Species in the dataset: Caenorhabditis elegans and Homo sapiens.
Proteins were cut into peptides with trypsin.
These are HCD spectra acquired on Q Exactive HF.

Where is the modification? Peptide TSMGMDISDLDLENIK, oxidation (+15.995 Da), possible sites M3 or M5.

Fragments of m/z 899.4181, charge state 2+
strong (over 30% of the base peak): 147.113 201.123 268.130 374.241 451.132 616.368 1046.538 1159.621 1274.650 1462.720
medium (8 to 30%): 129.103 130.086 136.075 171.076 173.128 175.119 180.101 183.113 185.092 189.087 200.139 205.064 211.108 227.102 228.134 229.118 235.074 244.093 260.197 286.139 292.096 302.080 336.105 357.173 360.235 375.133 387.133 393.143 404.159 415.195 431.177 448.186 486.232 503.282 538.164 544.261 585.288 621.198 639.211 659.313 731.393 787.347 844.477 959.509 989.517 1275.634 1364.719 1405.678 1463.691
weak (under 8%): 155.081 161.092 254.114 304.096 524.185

The modification must be on M3, not on M5, to fit b4 at 393.143, y12 at 1405.678 and y13 at 1462.720. M3 is the site: TSM(+15.99)GMDISDLDLENIK.

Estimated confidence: high, 99%
Annotation:
129.103 y1-H2O
130.086 y1-NH3
147.113 y1
161.092 a2
171.076 b2-H2O
173.128 int IS-CO
183.113 int IS-H2O
189.087 b2
200.139 int NI-CO
201.123 int IS
205.064 int M(+15.99)G
228.134 int NI
229.118 int DI
235.074 int SM(+15.99)
244.093 int EN
260.197 y2
292.096 int SM(+15.99)G
304.096 int GMD
336.105 int M(+15.99)GM
374.241 y3
375.133 b4-H2O
393.143 b4
431.177 int DISD
451.132 int M(+15.99)GMD
503.282 y4
524.185 b5
616.368 y5
621.198 b6-H2O
639.211 b6
731.393 y6
844.477 y7
959.509 y8
1046.538 y9
1159.621 y10
1274.650 y11
1405.678 y12
1462.720 y13